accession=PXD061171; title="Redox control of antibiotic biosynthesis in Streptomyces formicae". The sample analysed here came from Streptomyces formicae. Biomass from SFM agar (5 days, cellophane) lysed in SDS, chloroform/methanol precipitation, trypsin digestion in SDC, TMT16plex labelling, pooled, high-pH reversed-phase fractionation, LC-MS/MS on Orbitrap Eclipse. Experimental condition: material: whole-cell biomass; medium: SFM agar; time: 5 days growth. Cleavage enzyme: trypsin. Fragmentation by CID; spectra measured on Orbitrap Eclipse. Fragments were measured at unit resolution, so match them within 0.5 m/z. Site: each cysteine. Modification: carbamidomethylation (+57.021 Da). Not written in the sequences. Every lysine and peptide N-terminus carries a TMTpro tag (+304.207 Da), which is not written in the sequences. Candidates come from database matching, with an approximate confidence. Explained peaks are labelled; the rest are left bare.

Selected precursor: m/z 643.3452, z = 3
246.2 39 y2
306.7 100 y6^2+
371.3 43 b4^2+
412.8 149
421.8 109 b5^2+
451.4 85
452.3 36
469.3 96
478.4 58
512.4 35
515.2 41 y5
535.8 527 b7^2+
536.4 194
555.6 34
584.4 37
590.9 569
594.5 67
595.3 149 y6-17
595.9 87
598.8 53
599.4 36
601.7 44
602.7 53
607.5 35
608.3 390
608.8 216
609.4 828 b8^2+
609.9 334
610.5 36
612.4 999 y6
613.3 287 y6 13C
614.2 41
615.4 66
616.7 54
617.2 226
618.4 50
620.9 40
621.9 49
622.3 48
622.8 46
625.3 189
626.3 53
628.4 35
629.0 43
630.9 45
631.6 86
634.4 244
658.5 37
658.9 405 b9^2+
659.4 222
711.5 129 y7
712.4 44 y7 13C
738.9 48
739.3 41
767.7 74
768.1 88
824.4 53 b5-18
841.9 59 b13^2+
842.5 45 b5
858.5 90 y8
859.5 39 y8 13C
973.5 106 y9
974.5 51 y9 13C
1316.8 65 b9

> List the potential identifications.
LHDATLDFVPPGDAR 99%

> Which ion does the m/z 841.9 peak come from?
Assignment for m/z 841.9: b13^2+, i.e. the first 13 residues (LHDATLDFVPPGD), charge 2+.